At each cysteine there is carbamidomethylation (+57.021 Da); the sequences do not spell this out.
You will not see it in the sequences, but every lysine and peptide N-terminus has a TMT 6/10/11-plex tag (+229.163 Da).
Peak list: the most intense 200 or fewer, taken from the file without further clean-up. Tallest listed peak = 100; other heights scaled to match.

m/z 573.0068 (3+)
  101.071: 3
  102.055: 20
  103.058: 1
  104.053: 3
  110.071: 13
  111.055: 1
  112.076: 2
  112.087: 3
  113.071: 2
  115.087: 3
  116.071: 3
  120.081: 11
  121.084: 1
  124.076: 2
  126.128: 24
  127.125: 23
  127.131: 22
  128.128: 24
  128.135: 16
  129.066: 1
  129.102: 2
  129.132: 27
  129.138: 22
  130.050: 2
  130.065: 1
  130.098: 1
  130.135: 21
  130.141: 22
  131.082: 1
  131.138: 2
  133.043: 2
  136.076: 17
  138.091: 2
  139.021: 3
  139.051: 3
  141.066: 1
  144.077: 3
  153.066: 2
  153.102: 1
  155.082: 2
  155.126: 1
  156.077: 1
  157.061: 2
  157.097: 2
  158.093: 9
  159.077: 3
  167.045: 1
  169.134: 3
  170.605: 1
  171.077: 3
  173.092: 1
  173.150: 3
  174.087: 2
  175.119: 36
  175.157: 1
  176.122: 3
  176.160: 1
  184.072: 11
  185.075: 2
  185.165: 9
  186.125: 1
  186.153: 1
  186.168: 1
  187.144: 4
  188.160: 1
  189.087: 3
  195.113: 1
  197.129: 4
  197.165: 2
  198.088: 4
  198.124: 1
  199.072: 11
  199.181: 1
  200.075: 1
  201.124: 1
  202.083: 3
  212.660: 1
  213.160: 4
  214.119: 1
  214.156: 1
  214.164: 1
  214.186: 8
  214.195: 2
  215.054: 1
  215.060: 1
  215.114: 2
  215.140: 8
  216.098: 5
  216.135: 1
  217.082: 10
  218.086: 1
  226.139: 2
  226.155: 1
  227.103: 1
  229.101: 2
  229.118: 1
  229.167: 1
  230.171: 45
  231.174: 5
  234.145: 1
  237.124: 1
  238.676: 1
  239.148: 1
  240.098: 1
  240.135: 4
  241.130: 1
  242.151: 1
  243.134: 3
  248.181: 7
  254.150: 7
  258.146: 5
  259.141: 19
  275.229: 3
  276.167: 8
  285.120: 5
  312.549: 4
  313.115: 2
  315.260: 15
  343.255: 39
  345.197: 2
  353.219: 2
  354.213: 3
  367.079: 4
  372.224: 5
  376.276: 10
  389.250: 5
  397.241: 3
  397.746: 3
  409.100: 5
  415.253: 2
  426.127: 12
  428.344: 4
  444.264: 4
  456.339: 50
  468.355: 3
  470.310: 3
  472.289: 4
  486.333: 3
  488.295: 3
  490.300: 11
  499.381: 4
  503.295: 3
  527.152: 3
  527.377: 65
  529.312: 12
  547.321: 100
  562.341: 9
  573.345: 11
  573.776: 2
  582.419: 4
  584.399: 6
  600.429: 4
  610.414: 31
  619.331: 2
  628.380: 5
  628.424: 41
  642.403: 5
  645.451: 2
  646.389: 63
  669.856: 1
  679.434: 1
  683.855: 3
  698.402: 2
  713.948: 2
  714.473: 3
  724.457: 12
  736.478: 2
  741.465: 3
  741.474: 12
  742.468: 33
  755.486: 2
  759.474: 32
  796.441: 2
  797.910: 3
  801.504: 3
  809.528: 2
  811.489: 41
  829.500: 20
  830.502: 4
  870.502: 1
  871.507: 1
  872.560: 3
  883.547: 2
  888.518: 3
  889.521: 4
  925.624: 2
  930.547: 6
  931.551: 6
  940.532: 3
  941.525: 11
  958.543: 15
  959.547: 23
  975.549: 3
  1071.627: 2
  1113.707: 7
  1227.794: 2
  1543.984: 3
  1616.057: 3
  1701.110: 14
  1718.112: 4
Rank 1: ILATNSELVGTLTR [near certain, 99%]
Modified residues: only the fixed ones
Precursor mass error: +0.1 ppm
Explained intensity: 74%
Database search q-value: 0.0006
Source protein: Transcription initiation factor TFIID subunit 4 (TAF4, O00268)
Position in protein: 852-865
Measured neutral mass: 1715.999 Da
Residues whose order the peaks leave open: none
Fragment annotation:
immonium E: 102.055
immonium E M+1: 103.058
immonium R-NH3: 112.087
tag reporter: 126.128
tag reporter: 127.125
tag reporter: 127.131
tag reporter: 128.128
tag reporter: 128.135
VG-CO internal: 129.102
tag reporter: 129.132
tag reporter: 129.138
tag reporter: 130.135
tag reporter: 130.141
GT-CO internal: 131.082
tag reporter: 131.138
GT-H2O internal: 141.066
AT-H2O internal: 155.082
VG internal: 157.097
y1-NH3: 158.093
GT internal: 159.077
AT internal: 173.092
NS-CO internal: 174.087
y1: 175.119
y1 M+1: 176.122
NS-H2O internal: 184.072
NS-H2O internal M+1: 185.075
LV-CO internal: 185.165
y3-H2O 2+: 186.125
LV-CO internal M+1: 186.168
TL-CO internal: 187.144
SE-CO internal: 189.087
TL-H2O internal: 197.129
TN-H2O internal: 198.088
SE-H2O internal: 199.072
SE-H2O internal M+1: 200.075
NS internal: 202.083
LV internal: 213.160
LV internal M+1: 214.164
TL internal: 215.140
TN internal: 216.098
SE internal: 217.082
SE internal M+1: 218.086
cleaved tag: 230.171
cleaved tag M+1: 231.174
VGT-H2O internal: 240.135
EL internal: 243.134
VGT internal: 258.146
y2-NH3: 259.141
y2: 276.167
a1: 315.260
b1: 343.255
y3-NH3: 372.224
y3: 389.250
a2: 428.344
b2: 456.339
y4-H2O: 472.289
y4: 490.300
a3: 499.381
b3: 527.377
y5-H2O: 529.312
y5: 547.321
a4: 600.429
b4-H2O: 610.414
y6-H2O: 628.380
b4: 628.424
y6: 646.389
a5: 714.473
b5-H2O: 724.457
y7-H2O: 741.465
b5: 742.468
y7: 759.474
a6: 801.504
b6-H2O: 811.489
b6: 829.500
b6 M+1: 830.502
y8-H2O: 870.502
y8: 888.518
a7: 930.547
a7 M+1: 931.551
b7-H2O: 940.532
b7-NH3: 941.525
b7: 958.543
y9: 975.549
b8: 1071.627

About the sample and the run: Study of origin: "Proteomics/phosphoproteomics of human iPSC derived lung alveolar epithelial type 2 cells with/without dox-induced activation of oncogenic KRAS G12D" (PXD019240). Biological source: Homo sapiens. Recorded for this sample: strain: iPSC line with NKX2-1 GFP and SFTPC tdTomato reporters; material: iPSC-derived alveolar epithelial type 2 cells; genotype: doxycycline-inducible KRAS G12D in AAVS1; extract: whole proteome; tmt mix: doxycycline vs vehicle. Enzyme: trypsin. The data come from Q Exactive HF-X. Processing: isotope clusters collapsed and converted to charge 1; other peaks left as measured.